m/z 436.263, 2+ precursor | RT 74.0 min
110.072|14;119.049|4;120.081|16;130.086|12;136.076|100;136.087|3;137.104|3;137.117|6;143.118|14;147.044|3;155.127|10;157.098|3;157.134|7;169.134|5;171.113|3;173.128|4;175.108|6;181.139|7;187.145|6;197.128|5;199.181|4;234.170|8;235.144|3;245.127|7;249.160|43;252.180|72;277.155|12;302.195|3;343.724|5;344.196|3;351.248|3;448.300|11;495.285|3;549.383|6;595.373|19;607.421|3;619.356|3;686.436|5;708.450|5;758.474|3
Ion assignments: 120.081 is imm(F), 136.076 is imm(Y), 137.117 is y1-H2O, 155.127 is y1, 169.134 is internal PV-CO, 197.128 is internal PV, 234.170 is y2-H2O, 245.127 is internal FP, 249.160 is a2, 252.180 is y2, 277.155 is b2, 344.196 is internal FPV, 351.248 is y3, 448.300 is y4, 595.373 is y5, 708.450 is y6
Assignment: YLFPVPK[Label:13C(6)15N(2)] (confidence 0.99)
Chemical formula: C39[13C]6H66N6[15N]2O9
Bonds covered: 6 of 6
From protein: U3 small nucleolar ribonucleoprotein protein IMP4 (IMP4, Q96G21)
Order not shown by the fragments: none

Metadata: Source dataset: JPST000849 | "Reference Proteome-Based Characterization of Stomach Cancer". The sample derives from Homo sapiens. The sample: strain: SNU-1; material: cells; health: stomach cancer; fraction: fraction 7. enzyme=trypsin. Spectra from Q Exactive, fragmentation method HCD.